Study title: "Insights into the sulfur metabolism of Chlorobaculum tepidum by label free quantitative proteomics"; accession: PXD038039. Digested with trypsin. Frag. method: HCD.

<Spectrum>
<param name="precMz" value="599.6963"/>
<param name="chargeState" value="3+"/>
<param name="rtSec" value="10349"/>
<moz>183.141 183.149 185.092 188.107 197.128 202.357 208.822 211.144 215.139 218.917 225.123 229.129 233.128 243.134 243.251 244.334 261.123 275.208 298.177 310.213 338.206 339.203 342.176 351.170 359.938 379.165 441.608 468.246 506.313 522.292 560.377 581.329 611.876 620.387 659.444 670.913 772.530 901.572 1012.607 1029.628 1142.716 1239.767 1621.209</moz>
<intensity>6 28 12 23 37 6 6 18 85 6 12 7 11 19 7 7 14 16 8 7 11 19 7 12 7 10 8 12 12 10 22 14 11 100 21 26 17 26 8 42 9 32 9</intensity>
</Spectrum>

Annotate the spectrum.
620.39 = y(11)++, 215.14 = a(2), 1029.63 = y(9), 1239.77 = y(11), 183.15 = int. PL-CO, 670.91 = y(12)++, 901.57 = y(8), 560.38 = y(5), 659.44 = y(6), 339.20 = int. PLQ, 243.13 = b(2), 211.14 = int. PL, 772.53 = y(7), 275.21 = y(2), 581.33 = int. PLQEI, 468.25 = int. PLQE, 506.31 = y(9)-H2O++, 225.12 = b(2)-H2O, 338.21 = b(3)-H2O, 611.88 = y(11)-NH3++, 1142.72 = y(10), 1012.61 = y(9)-NH3

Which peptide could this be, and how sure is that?
EIITTPLQEIVTAIKK
Chance of being right: 99%

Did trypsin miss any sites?
The sequence shows 1: after K15.